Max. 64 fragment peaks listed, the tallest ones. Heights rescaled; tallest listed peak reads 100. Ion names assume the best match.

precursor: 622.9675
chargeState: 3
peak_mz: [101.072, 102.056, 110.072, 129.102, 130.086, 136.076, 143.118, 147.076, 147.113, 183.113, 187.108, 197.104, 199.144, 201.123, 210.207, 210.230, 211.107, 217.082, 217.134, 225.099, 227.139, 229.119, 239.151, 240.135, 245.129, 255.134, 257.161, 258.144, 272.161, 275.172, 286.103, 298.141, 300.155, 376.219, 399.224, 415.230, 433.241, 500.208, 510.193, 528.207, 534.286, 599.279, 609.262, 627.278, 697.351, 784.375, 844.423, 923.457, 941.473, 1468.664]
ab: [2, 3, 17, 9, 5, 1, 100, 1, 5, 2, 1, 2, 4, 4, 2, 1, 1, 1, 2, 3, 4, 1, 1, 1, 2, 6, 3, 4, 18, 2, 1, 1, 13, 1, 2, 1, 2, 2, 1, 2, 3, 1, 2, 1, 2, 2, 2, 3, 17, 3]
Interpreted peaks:
imm. Q 101.072
imm. E 102.056
imm. H 110.072
y1-H2O 129.102
y1-NH3 130.086
imm. Y 136.076
a1 143.118
y1 147.113
internal VS 187.108
internal SH-CO 197.104
internal EV-CO 201.123
internal EV-H2O 211.107
internal SE 217.082
internal PF-CO 217.134
internal SH 225.099
internal EV 229.119
internal PF 245.129
y2-H2O 257.161
y2-NH3 258.144
a2 272.161
y2 275.172
b2 300.155
y3 376.219
b3 399.224
y4-H2O 415.230
y4 433.241
y5 534.286
y6 697.351
y14++ 784.375
y7 844.423
y8-H2O 923.457
y8 941.473
y13 1468.664
Candidate: (+57.02)-IEVSSESHPFYTGTQK [moderate, 65%]; alternatively IE(+57.02)VSSESHPFYTGTQK [very weak, 5%]
The doubt is over which residue is modified.

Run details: Species of origin: Cupriavidus necator H16. Conditions of this sample: strain: Re2058/pCB113 (derived from H16); material: promoter pull-down eluate from crude protein extract; medium: mineral salts medium with canola oil and urea; treatment: promoter DNA pull-down. Proteins were proteolysed with trypsin. The spectra were recorded on Q Exactive HF. Multiply charged fragments may be listed at their singly charged m/z, since the data were charge-deconvoluted.